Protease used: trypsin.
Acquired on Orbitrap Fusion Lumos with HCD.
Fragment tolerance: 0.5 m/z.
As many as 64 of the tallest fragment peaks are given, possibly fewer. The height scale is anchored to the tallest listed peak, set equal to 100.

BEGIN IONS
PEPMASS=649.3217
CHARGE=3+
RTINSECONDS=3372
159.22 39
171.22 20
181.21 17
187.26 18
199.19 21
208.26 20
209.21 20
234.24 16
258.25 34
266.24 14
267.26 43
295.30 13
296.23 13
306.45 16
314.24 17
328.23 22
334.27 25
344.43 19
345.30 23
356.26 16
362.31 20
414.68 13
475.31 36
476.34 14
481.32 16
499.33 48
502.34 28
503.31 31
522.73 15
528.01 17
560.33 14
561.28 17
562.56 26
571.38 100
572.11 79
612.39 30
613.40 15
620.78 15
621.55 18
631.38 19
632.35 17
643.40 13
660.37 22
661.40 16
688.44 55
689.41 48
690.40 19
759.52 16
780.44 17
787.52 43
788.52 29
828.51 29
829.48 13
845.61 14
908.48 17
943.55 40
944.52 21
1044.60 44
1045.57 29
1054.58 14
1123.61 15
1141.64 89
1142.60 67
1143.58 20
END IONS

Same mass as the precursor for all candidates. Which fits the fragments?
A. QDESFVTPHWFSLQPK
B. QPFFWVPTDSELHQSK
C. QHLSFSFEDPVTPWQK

It's B: QPFFWVPTDSELHQSK. b and y ion matches: 3 for A, 15 for B and 2 for C.

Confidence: 99%
Peaks accounted for:
159.22 Imm-W
208.26 b2-H2O
209.21 b2-NH3
234.24 y2
345.30 a3 or y3-NH3
356.26 b3-NH3
362.31 y3
481.32 y4-H2O
499.33 y4
502.34 b4-H2O or b8++
503.31 b4-NH3
522.73 y9++
571.38 y10++
612.39 y5
613.40 y5 isotope
620.78 y11++
643.40 prec-H2O+++
688.44 b5-H2O
787.52 y13++
828.51 y7
829.48 y7 isotope
943.55 y8
944.52 y8 isotope
1044.60 y9
1045.57 y9 isotope
1123.61 y10-H2O
1141.64 y10
1142.60 y10 isotope